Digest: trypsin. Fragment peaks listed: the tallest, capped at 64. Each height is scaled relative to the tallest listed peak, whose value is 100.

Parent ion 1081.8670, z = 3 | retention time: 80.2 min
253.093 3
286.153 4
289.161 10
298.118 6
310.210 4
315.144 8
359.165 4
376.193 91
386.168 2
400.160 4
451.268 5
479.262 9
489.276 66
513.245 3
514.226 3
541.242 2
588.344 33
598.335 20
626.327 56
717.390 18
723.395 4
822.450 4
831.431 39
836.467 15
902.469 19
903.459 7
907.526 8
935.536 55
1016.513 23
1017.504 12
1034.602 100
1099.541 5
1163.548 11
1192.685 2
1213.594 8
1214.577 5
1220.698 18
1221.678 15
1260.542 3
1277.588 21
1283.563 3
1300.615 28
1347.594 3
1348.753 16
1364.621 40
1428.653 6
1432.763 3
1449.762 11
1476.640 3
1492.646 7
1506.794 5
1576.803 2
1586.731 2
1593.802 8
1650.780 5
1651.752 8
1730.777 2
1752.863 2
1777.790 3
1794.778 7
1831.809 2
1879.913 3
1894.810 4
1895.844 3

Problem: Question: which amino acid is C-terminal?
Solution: Residue: arginine (R).

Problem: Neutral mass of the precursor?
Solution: The expression (m/z − 1.00728) × 3 evaluates to 3242.579 Da.

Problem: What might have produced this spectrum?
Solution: LLDHFPLVVWQTGSGTQSNM(ox)NANEVISNR (prob. 0.99)

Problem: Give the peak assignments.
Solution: b9 (1034.60), y3 (376.19), y4 (489.28), b5 (626.33), b8 (935.54), y12 (1364.62), y7 (831.43), y5 (588.34), y24-H2O²⁺ (1300.62), y9 (1016.51), y11 (1277.59), a5 (598.34), y8 (902.47), y6 (717.39), b10 (1220.70), b11 (1348.75), b7 (836.47), y10 (1163.55), y2 (289.16), b4 (479.26), WQ internal (315.14), y11-CH4SO (1213.59), y17 (1794.78), a4 (451.27), y10-CH4SO (1099.54), b13 (1506.79), y3-NH3 (359.17), VW internal (286.15), DHF internal (400.16), PLV internal (310.21), LDHF internal (513.25), y18 (1895.84), y12-NH3 (1347.59), b12-NH3 (1432.76), y17-NH3 (1777.79), DH internal (253.09), b14-NH3 (1576.80), a10 (1192.69)

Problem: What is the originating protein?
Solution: fumarate hydratase (SMACR_05224, A0A8S8ZTA8), residues 149 to 177.